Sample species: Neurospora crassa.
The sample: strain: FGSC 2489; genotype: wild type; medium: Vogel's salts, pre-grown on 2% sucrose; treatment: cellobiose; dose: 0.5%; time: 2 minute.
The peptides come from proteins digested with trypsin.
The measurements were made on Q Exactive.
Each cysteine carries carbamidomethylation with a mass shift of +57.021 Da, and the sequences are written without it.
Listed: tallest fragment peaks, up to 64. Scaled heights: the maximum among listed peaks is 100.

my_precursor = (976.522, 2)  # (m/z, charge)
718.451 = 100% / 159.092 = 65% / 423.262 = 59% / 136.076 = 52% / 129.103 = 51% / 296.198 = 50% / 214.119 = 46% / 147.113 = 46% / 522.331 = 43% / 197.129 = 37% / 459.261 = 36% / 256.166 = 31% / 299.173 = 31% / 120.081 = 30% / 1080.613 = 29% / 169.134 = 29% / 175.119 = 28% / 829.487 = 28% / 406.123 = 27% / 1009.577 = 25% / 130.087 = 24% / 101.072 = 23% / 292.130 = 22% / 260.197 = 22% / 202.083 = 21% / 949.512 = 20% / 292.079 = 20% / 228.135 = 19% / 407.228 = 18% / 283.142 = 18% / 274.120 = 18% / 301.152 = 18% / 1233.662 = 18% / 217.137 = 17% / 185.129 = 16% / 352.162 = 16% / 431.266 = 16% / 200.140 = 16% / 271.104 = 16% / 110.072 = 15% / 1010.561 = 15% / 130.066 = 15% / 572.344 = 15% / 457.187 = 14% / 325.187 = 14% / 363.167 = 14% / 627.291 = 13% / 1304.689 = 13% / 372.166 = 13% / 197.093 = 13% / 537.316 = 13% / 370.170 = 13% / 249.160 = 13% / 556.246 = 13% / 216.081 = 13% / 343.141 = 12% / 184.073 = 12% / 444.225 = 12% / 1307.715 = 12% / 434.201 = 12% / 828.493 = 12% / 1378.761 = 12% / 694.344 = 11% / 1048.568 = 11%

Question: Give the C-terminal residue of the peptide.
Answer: K = lysine.

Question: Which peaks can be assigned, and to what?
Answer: y1 147.113 | y2 260.197 | y3 423.262 | y4 522.331 | y6 718.451 | y8 1009.577 | y9 1080.613 | y12 1378.761 | b2 214.119 | b3 301.152 | y1-H2O 129.103 | y1-NH3 130.087 | y7-NH3 829.487 | b2-NH3 197.093 | b3-H2O 283.142 | b4-H2O 370.170 | b5-H2O 556.246 | b6-H2O 627.291 | PV-CO internal 169.134 | NS-H2O internal 184.073 | LA internal 185.129 | PV internal 197.129 | NL-CO internal 200.140 | NS internal 202.083 | NL internal 228.135 | SW internal 274.120 | YQ internal 292.130 | PVV internal 296.198 | ANL internal 299.173 | QPV internal 325.187 | AYQ internal 363.167 | WAN internal 372.166 | PVVY internal 459.261 | PVVYL internal 572.344 | immonium Q 101.072 | immonium Y 136.076 | immonium W 159.092

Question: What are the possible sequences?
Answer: {"VNSSWANLAYQPVVYLK": "almost certain"}

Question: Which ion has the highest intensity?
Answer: What appears at m/z 718.451 is y6, namely the last 6 residues (PVVYLK), charge 1+.

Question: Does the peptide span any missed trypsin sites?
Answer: Count: 0.

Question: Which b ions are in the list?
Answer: b2 and b3.